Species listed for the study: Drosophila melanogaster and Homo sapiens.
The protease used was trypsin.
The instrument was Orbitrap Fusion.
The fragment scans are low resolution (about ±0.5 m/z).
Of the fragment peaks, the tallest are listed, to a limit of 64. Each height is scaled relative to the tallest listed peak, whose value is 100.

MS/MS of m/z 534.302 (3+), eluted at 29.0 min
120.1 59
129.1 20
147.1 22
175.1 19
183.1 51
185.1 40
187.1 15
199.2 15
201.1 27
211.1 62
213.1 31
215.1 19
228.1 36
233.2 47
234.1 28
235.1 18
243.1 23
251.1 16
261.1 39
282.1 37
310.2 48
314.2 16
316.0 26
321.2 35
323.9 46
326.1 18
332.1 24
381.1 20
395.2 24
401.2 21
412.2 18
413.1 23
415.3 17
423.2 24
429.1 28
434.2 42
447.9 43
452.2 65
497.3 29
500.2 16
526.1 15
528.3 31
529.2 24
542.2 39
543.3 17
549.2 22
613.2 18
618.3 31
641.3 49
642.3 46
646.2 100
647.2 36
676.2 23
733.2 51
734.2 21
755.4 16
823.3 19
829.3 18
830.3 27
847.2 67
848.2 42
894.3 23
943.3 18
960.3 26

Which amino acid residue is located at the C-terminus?
It is lysine (K).

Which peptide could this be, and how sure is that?
IFAPLVINSPDLSSK, 99%

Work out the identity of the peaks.
120.1 -> F immonium, 147.1 -> y1, 233.2 -> a2, 243.1 -> b2-18, 261.1 -> b2, 314.2 -> b3-18, 321.2 -> y3, 332.1 -> b3, 401.2 -> a4, 429.1 -> b4, 434.2 -> y4, 528.3 -> prec-18(3+), 542.2 -> b5, 543.3 -> b5 iso1, 549.2 -> y5, 641.3 -> b6, 646.2 -> y6, 647.2 -> y6 iso1, 733.2 -> y7, 734.2 -> y7 iso1, 829.3 -> y8-18, 830.3 -> y8-17, 847.2 -> y8, 848.2 -> y8 iso1, 943.3 -> y9-17, 960.3 -> y9

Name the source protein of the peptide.
Transcription factor Jra (Jra, P18289, Drosophila melanogaster), residues 74 to 88.

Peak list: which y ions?
y1, y3, y4, y5, y6, y7, y8 and y9.

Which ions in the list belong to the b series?
b2, b3, b4, b5 and b6.